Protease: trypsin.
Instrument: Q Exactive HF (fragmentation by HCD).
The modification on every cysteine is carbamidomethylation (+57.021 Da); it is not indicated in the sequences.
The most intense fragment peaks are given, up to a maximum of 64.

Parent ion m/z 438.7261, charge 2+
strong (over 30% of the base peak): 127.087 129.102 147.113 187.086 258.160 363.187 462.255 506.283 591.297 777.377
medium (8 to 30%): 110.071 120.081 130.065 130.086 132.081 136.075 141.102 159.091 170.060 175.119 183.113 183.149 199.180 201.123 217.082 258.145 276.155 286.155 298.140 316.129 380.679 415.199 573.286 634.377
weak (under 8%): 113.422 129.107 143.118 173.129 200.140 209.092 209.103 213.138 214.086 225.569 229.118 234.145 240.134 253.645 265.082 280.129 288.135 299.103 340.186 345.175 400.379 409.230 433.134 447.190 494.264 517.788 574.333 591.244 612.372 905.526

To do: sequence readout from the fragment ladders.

A precursor at m/z 438.7261 with charge 2+ means a neutral mass of 875.438 Da.

For the y series, read from the C-terminus and start from water plus a proton (19.018):
y1 147.113: +128.095 = K
y2 276.155: +129.042 = E
y3 363.187: +87.032 = S
y4 462.255: +99.068 = V
y5 591.297: +129.042 = E
y6 777.377: +186.080 = W
Subtract the last y ion from the whole peptide (MH+): 99.07 = V

b ladder, starting at 1.007 for a proton, read from the N-terminus:
b2 286.155: +285.148 = tentatively E + R, or V + W, order unknown
b3 415.199: +129.044 = E

The peptide in the match is VWEVSEK, at 875.439 Da by calculation.

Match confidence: 0.99
Fragment assignments: 129.10 y1-H2O | 130.09 y1-NH3 | 147.11 y1 | 159.09 immonium W | 201.12 EV-CO internal | 217.08 SE internal | 229.12 EV internal | 258.15 y2-H2O | 258.16 a2 | 276.16 y2 | 286.16 b2 | 288.14 WE-CO internal | 316.13 WE internal | 345.18 y3-H2O | 363.19 y3 | 380.68 y6-NH3^2 | 415.20 b3 | 462.26 y4 | 573.29 y5-H2O | 591.30 y5 | 777.38 y6
Apparently also in the isolation window: APIETAVKPPHR (3+), giving 175.12 y1 | 409.23 y3 | 506.28 y4 | 634.38 y5 | 905.53 y8